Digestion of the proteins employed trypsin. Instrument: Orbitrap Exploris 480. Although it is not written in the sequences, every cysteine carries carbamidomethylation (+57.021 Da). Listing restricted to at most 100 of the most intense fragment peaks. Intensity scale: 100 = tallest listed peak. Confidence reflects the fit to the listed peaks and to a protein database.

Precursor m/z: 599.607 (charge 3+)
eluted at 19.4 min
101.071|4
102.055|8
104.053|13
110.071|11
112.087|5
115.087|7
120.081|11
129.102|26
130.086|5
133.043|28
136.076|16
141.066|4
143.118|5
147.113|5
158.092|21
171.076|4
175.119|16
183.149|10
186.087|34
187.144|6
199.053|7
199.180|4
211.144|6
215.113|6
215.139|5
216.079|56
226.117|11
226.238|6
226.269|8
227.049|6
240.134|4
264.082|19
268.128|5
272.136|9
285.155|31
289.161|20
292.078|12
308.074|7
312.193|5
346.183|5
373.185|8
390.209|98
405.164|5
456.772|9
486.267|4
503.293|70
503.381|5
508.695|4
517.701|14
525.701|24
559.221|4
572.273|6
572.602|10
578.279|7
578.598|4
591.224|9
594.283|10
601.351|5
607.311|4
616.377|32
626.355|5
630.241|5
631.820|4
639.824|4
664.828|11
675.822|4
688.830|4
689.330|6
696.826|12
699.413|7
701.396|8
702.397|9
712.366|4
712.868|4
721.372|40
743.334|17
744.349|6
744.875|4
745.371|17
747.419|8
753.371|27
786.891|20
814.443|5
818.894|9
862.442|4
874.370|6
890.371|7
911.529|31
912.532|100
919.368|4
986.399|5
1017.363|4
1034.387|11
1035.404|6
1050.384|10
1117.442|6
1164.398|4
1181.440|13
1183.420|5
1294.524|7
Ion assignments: y4 at 390.209, y5 at 503.293, y6 at 616.377, a1 at 133.043, b8 2+ at 525.701, y1-NH3 at 158.092, y14-CH4SO 2+ at 786.891, y3 at 289.161, y13 2+ at 745.371, y1 at 175.119, M immonium at 104.053, b9 at 1181.440, b8 at 1050.384, y3-NH3 at 272.136, y14 2+ at 818.894, b9 2+ at 591.224, E immonium at 102.055, y7 at 747.419, y4-NH3 at 373.185, b2 at 308.074, b10 at 1294.524, y2-NH3 at 215.113, b9-CH4SO at 1117.442, y12 2+ iso1 at 689.330, b8-CH4SO at 986.399, R-NH3 immonium at 112.087, y8 at 862.442, b9-NH3 at 1164.398, y5-NH3 at 486.267, y12 2+ at 688.830
Assignment: CM(ox)LDRNEDMLITGGR - 90%; else CMLDRNEDM(ox)LITGGR - 5%
Formula: C70H121N23O26S3
Bond coverage: 10 of 14
Measured neutral mass: 1795.799 Da
Residues the ladder does not order: D4-E7